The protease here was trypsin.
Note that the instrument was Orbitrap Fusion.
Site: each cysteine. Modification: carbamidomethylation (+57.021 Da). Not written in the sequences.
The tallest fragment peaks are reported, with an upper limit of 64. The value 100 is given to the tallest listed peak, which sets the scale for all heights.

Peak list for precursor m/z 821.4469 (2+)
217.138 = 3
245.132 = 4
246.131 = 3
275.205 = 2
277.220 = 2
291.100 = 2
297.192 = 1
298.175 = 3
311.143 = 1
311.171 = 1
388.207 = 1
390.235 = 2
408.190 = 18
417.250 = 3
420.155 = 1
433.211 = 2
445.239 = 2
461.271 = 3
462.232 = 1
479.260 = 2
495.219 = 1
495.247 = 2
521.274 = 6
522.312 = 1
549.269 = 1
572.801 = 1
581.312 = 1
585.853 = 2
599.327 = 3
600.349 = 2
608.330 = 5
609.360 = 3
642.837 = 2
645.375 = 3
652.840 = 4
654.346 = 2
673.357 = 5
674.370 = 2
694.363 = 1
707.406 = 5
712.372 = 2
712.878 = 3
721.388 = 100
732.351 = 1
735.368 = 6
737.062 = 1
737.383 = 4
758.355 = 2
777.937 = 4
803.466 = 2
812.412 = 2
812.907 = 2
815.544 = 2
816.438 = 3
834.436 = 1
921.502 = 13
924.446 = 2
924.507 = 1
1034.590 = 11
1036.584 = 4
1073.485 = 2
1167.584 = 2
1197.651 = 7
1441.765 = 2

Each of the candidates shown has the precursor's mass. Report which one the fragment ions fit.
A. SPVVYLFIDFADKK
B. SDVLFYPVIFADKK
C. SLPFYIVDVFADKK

Choose C, SLPFYIVDVFADKK. The b and y ions that match come to 5 for A, 5 for B and 14 for C.

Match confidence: 0.99
Peak assignments: y2 at 275.205; b3 at 298.175; y3 at 390.235; int PFY at 408.190; a4 at 417.250; b4 at 445.239; y4 at 461.271; int FADK at 462.232; int LPFY at 521.274; y10 2+ at 599.327; y5 at 608.330; y6 at 707.406; y12-H2O 2+ at 712.372; y12-NH3 2+ at 712.878; b6 at 721.388; int PFYIVD at 735.368; y13 2+ at 777.937; y8 at 921.502; y9 at 1034.590; y10 at 1197.651; y12 at 1441.765